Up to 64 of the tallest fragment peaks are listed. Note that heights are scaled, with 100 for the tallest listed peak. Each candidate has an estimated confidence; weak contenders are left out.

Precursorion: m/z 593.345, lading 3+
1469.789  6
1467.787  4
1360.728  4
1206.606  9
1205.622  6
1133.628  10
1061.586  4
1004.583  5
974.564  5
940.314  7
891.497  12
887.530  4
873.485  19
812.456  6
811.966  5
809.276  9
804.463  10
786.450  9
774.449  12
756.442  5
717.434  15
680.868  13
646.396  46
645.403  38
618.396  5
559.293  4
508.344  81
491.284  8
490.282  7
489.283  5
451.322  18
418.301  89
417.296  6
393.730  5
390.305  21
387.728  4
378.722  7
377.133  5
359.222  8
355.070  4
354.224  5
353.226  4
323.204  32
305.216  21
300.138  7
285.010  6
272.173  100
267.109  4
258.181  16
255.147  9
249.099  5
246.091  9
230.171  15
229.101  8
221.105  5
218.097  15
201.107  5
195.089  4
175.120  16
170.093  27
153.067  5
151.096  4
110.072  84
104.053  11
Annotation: 418.301 b1, 110.072 immonium H, 508.344 y2, 646.396 b3, 645.403 y3, 323.204 y3^2, 305.216 whole tag, 390.305 a1, 873.485 b6-H2O, 451.322 y1, 717.434 b4, 680.868 y10^2, 774.449 y4, 891.497 b6, 104.053 immonium M, 1133.628 b8, 804.463 b5, 786.450 b5-H2O, 229.101 PM internal, 300.138 PMA internal, 378.722 y4-H2O^2, 974.564 y6, 249.099 EH-H2O internal, 201.107 PM-CO internal, 618.396 a3, 756.442 y4-H2O, 1004.583 b7, 267.109 EH internal, 887.530 y5, 387.728 y4^2, 1360.728 y10, 195.089 HG internal
Interpretation: [+304.2071]-LPMASSLEHGK[+304.2071]
Probability: 99%
Other possibilities: none
Modifications: a TMTpro tag on the N-terminus and a TMTpro tag on K11; Calculated monoisotopic mass: 1777.0053 Da; Share of listed intensity explained: 64%; Bonds covered: 9 of 10; Protein: Spectrin beta chain (Sptbn2, Q68FG2); Residues whose order the peaks leave open: P2-M3

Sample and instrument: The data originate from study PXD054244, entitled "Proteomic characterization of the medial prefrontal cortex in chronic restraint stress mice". Species: Mus musculus. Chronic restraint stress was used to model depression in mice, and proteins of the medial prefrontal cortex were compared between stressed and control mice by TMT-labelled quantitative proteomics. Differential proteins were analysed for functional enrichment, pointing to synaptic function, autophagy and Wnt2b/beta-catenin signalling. Proteins were subjected to digestion with trypsin. MS instrument: Orbitrap Fusion Lumos.